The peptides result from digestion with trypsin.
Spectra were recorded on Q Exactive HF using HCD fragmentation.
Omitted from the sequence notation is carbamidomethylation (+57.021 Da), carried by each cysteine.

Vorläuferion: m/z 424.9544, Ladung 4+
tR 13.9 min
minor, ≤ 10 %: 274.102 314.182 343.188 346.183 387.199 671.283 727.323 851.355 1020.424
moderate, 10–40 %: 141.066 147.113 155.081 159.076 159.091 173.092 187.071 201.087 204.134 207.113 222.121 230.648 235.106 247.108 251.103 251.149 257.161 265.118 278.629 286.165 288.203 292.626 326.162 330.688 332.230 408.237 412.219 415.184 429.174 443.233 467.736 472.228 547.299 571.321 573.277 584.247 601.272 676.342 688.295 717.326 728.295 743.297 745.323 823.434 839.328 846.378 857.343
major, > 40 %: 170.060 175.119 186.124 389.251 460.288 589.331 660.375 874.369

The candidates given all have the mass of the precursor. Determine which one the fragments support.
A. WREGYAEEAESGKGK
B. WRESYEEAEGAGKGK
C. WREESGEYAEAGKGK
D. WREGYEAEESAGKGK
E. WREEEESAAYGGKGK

Choice C (WREESGEYAEAGKGK). Per candidate, the matched b and y ions number 7 for A, 9 for B, 16 for C, 8 for D and 7 for E.

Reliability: almost certain, 99%
Annotated peaks:
460.29,y(5)
589.33,y(6)
660.38,y(7)
874.37,b(7)
389.25,y(4)
186.12,y(2)-H2O
204.13,y(2)
857.34,b(7)-NH3
159.09,immonium W
571.32,y(6)-H2O
207.11,internal YA-CO
745.32,b(6)
286.17,y(6)-H2O^2
601.27,b(4)
201.09,internal AE
412.22,y(8)^2
187.07,internal GE
330.69,y(7)^2
235.11,internal YA
823.43,y(8)
573.28,a(4)
173.09,internal AE-CO
230.65,y(5)^2
326.16,b(2)-NH3
429.17,b(7)-NH3^2
728.30,b(6)-NH3
292.63,b(4)-NH3^2
584.25,b(4)-NH3
159.08,internal GE-CO
147.11,y(1)
472.23,b(3)
332.23,y(3)
467.74,y(9)-H2O^2
846.38,a(7)
257.16,internal AGK
343.19,b(2)
274.10,internal ESG
671.28,b(5)-NH3
314.18,internal AGKG
727.32,b(6)-H2O